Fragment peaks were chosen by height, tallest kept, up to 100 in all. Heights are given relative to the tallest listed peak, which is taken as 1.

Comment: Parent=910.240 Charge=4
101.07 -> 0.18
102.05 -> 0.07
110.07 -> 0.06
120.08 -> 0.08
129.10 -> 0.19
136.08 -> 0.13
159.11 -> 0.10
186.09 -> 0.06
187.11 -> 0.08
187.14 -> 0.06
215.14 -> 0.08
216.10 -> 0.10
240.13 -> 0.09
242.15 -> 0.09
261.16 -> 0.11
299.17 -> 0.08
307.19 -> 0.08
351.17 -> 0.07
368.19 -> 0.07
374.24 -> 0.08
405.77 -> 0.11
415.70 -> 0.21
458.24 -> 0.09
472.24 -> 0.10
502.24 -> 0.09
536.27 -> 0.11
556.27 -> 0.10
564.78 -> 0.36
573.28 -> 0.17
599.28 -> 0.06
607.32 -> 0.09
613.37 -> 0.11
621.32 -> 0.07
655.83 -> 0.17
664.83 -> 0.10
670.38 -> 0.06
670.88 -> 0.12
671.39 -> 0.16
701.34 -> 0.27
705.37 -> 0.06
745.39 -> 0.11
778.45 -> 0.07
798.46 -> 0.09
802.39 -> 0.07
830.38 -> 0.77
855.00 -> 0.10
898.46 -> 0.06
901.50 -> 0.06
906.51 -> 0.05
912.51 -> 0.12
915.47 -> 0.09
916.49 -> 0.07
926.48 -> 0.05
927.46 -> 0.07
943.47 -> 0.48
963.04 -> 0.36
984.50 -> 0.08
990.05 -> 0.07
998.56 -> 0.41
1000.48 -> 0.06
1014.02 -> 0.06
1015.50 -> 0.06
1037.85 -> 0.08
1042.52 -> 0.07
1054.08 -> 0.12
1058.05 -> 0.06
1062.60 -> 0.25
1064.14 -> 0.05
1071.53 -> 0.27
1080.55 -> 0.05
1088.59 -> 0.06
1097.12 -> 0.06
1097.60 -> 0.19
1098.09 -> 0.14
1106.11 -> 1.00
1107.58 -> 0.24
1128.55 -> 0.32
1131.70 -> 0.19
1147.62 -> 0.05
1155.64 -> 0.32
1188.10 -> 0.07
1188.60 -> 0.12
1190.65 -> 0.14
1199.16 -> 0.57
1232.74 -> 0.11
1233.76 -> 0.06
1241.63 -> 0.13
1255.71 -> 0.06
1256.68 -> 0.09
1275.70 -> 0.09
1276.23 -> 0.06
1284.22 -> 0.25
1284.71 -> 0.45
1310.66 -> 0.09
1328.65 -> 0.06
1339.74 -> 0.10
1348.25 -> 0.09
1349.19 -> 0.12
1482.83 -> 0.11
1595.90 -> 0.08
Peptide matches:
1) MRDVAQEIQGLSVSQATDILSYTPKKGAYLLNK, 99%
PTMs: none | Formula: C160H265N43O51S | Theoretical neutral mass: 3636.9185 Da | Matched intensity: 76% | Backbone bonds with an ion: 22 of 32 | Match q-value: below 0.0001 | From protein: Large ribosomal subunit protein uL22 (rplV, B2UMT4) | Species: Akkermansia muciniphila
Annotated peaks:
261.16 → y2
374.24 → y3
778.45 → y7
1131.70 → y10
1232.74 → y11
1482.83 → y13
1595.90 → y14
798.46 → y14++
855.00 → y15++
912.51 → y16++
963.04 → y17++
998.56 → y18++
1062.60 → y19++
1106.11 → y20++
1155.64 → y21++
1199.16 → y22++
1255.71 → y23++
1284.22 → y24++
1348.25 → y25++
502.24 → b4
573.28 → b5
701.34 → b6
351.17 → b6++
830.38 → b7
415.70 → b7++
943.47 → b8
472.24 → b8++
1071.53 → b9
536.27 → b9++
1128.55 → b10
564.78 → b10++
1241.63 → b11
621.32 → b11++
1328.65 → b12
664.83 → b12++
129.10 → y1-H2O
990.05 → y18-NH3++
1054.08 → y19-NH3++
1097.60 → y20-NH3++
1190.65 → y22-NH3++
1275.70 → y24-NH3++
1339.74 → y25-NH3++
556.27 → b10-NH3++
1310.66 → b12-H2O
655.83 → b12-H2O++
705.37 → b13-H2O++
802.39 → a7
915.47 → a8
159.11 → SV-CO internal
186.09 → QG internal
187.11 → SV internal
216.10 → SQ internal
242.15 → IQ internal
299.17 → VAQ internal
101.07 → imm. Q
102.05 → imm. E
136.08 → imm. Y
1284.71 → y24++ M+1

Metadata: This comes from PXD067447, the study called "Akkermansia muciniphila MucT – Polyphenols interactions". Sampled organism(s): Akkermansia muciniphila ATCC BAA-835. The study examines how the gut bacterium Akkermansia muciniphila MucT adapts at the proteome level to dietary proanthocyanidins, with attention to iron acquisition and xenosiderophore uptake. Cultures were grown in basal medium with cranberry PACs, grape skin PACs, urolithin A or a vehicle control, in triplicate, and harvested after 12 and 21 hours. Recorded for this sample: strain: MucT (ATCC BAA-835); material: cells; medium: basal medium; treatment: vehicle control; time: 21 h. For digestion, trypsin was used. Measured on Orbitrap Exploris 480 (HCD).